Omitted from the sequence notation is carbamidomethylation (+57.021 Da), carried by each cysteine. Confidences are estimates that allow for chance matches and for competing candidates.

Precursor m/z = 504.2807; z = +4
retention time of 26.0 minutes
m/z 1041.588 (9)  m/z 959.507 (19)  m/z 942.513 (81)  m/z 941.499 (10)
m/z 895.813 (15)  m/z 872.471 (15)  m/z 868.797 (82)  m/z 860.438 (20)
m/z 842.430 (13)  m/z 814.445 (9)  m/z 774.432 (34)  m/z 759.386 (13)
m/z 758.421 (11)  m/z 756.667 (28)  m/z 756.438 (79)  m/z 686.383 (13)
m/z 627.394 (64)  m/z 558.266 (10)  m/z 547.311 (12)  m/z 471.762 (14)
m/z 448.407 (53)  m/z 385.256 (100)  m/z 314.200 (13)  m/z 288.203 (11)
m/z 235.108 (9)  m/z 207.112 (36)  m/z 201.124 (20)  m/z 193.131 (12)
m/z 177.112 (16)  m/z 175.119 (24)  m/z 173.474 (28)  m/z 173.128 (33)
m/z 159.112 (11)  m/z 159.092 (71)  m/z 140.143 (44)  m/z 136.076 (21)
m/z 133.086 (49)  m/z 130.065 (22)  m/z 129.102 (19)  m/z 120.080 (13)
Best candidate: LSSVLKDETVWEK[+114.0429]PLR (prob. 0.99)
Theoretical neutral mass: 2013.0895 Da | Precursor mass error: +2.1 ppm | Explained intensity: 49% | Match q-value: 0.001 | Cleavage: one end was not made by the enzyme | Order not shown by the fragments: L1-S2, S3-V4, L5-E8
Identified fragments:
159.09,Imm-W
173.13,a2
175.12,y1
193.13,y3++
201.12,b2
288.20,y2
314.20,y4++
385.26,y3
471.76,y6++
558.27,internal-WEK[+114.0429]
627.39,y4
756.44,y5
814.45,y12++
872.47,b8
942.51,y6
1041.59,y7

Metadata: Sample origin: Mus musculus. Experimental condition: material: liver tissue; health: normal tissue. Digest: trypsin. Setup: Orbitrap Fusion, HCD.